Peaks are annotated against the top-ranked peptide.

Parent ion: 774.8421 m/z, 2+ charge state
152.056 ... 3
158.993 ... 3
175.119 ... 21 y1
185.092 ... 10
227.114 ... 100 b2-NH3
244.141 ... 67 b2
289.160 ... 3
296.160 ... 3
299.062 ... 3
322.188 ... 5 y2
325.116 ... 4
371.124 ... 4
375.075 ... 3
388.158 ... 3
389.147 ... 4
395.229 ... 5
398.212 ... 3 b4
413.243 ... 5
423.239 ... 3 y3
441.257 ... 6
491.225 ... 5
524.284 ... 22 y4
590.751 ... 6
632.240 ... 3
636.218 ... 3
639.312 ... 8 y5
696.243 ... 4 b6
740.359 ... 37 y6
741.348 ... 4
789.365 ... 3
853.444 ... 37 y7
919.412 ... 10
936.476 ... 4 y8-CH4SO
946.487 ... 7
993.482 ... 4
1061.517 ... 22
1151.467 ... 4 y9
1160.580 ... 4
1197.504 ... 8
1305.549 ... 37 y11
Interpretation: SRPGC[+47.9847]M[+15.9949]ITDTTFR (85%); else SRP[+15.9949]GC[+47.9847]MITDTTFR (5%)
Too few site-determining ions to place the modification firmly.
Modified residues: trioxidation on C5 and oxidation on M6 | Formula: C61H101N19O24S2 | Precursor mass error: -0.8 ppm | Explained intensity: 72% | Cleavages seen: 9 of 12 | Species: Caenorhabditis elegans | Measured neutral mass: 1547.670 Da | Stretches of unproven order: S1-R2, P3-G4, C5-M6

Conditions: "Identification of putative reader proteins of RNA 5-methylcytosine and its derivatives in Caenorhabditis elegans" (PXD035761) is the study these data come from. This one is from Caenorhabditis elegans. Recorded for this sample: material: whole worm lysate, RNA bait pulldown; time: gravid adult; medium: NGM plates with E. coli HB101. Cleaved with trypsin. Instrument: Q Exactive. Fragments with a clear isotope pattern were recalculated as singly charged ions.